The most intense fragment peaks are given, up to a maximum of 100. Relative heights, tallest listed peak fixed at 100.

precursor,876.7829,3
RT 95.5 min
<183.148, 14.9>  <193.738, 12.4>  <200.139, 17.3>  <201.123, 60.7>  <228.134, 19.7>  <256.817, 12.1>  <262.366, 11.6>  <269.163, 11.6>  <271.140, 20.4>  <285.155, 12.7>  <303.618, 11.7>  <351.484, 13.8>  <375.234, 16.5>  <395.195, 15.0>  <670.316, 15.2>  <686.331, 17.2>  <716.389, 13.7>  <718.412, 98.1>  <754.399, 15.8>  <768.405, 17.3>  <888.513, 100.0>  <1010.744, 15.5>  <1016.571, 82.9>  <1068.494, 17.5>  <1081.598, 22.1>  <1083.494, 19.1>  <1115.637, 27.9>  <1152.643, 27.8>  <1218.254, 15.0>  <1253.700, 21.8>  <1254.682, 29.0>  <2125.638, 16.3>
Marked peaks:
888.513	y8
718.412	y6
1016.571	y9
201.123	int. LS
1115.637	y10
228.134	b2
1083.494	b11
200.139	a2
686.331	b7
375.234	y3
285.155	b3
Interpretation: NLGGC(+57.02)LAPDNAWMIVQGIETLSLR
Confidence in the match: 90%
Not ruled out: none
Modifications: carbamidomethylation on C5
Elemental formula: C114H186N32O35S2
Calculated monoisotopic mass: 2627.3200 Da
Matched intensity: 57%
Backbone bonds with an ion: 9 of 23
Organism: Phaeodactylum tricornutum
Order not fixed by the main ion series: N1-L2, G4-A7, P8-A11, W12-I14, G17-I18, E19-L21, S22-R24

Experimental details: The origin of the sample is Phaeodactylum tricornutum. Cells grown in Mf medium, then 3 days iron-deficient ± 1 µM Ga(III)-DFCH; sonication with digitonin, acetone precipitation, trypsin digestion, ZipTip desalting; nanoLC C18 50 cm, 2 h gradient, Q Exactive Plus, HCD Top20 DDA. Recorded for this sample: material: cells. The proteins had been digested by trypsin. The data come from Q Exactive Plus.